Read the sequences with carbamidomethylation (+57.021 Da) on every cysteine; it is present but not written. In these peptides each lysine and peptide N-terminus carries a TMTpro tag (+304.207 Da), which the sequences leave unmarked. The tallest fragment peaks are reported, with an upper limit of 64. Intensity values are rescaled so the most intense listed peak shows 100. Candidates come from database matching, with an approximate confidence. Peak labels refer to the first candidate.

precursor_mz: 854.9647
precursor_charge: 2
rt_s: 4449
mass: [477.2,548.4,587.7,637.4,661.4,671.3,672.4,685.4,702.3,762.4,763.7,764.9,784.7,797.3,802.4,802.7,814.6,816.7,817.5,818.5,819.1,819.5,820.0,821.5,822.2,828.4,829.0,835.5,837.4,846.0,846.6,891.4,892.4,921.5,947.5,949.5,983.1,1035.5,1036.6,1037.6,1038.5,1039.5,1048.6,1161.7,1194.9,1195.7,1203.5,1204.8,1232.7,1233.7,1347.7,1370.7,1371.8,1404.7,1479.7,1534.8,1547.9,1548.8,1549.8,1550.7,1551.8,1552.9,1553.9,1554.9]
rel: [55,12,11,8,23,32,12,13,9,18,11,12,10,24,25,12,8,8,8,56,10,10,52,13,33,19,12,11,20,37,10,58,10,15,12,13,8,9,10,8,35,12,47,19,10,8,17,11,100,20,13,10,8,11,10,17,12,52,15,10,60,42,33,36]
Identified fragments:
- 671.3: y7
- 818.5: y8
- 947.5: y9
- 1048.6: y10
- 1161.7: y11
- 1232.7: y12
- 1347.7: y13
- 477.2: b2
- 548.4: b3
- 661.4: b4
- 762.4: b5
- 891.4: b6
- 1038.5: b7
- 1534.8: b13
- 846.0: prec-H2O 2+
- 672.4: y7 iso1
- 892.4: b6 iso1
- 1039.5: b7 iso1
- 1233.7: y12 iso1
Match: GDALTEFPSGAALR (confidence 0.99)
Modifications: only the fixed ones | Precursor mass error: +1.9 ppm | Intensity explained: 44% | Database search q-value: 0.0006 | Taxon: Streptomyces formicae | Measured neutral mass: 1707.915 Da | Order not fixed by the main ion series: P8-L13

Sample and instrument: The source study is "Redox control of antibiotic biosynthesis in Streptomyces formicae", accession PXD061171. Sample origin: Streptomyces formicae. Conditions of this sample: material: whole-cell biomass; medium: SFM agar; time: 5 days growth. The enzyme used for digestion was trypsin. Peptides were fragmented with CID and the spectra were recorded on Orbitrap Eclipse. Expect fragment mass errors of up to 0.5 m/z.